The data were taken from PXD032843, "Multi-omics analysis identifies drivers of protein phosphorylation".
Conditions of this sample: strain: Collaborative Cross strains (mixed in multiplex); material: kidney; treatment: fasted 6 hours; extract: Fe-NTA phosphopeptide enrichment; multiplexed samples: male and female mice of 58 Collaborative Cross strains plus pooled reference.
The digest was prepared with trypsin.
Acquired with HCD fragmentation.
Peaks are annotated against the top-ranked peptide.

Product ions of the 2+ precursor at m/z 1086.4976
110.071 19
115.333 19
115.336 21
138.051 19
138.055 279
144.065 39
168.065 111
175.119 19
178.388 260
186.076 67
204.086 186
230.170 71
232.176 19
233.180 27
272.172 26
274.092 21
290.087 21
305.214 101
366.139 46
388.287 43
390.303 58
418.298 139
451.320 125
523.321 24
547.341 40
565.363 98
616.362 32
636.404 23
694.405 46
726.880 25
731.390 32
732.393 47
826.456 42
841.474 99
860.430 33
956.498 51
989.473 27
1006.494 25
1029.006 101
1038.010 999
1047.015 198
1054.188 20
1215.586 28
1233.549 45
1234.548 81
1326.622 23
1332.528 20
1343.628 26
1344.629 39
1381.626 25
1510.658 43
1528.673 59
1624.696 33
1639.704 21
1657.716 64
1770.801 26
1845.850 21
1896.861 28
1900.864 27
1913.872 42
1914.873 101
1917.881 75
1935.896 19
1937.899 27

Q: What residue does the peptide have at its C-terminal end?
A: That is lysine (K).

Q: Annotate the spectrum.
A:
- 451.320: y_1 +K[+304.2071]
- 565.363: y_2 +N
- 694.405: y_3 +E
- 841.474: y_4 +F
- 956.498: y_5 +D
- 1343.628: y_8 +EEE
- 418.298: b_1 +[+304.2071]-I
- 547.341: b_2 +E
- 616.362: b_3-98
- 731.390: b_4-98
- 860.430: b_5-98
- 989.473: b_6-98
- 1233.549: b_8-98
- 390.303: a_1
- 305.214: cleaved tag
- 1344.629: y_8 13C

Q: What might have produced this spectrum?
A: [+304.2071]-IES[+79.9663]DEEEDFENK[+304.2071] (very high, 99%)

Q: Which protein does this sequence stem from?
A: Remodeling and spacing factor 1 (Rsf1, E9PWW9), residues 1345 to 1356.

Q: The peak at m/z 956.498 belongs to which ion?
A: At m/z 956.498 the ion is y_5, which denotes the last 5 residues (DFENK), charge 1+.

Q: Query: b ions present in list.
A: b1 and b2.

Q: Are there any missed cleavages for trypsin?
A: Missed sites: 0.